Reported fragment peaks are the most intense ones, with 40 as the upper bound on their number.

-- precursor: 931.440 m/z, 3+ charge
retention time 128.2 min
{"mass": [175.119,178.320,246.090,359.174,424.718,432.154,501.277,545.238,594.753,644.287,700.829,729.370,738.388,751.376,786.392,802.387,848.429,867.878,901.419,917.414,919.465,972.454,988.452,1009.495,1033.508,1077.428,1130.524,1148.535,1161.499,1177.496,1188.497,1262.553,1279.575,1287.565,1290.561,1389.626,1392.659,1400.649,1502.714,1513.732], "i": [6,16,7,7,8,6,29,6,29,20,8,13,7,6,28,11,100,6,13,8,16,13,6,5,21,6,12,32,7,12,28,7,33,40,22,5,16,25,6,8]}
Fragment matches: no assignments
Call: unassigned

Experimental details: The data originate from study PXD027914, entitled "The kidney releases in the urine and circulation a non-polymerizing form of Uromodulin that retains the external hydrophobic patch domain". Sample details: organism: Homo sapiens; method: Orbitrap Fusion Lumos, trypsin digest, EThcD. Protease for the digest: trypsin. The peptide ions were fragmented by HCD.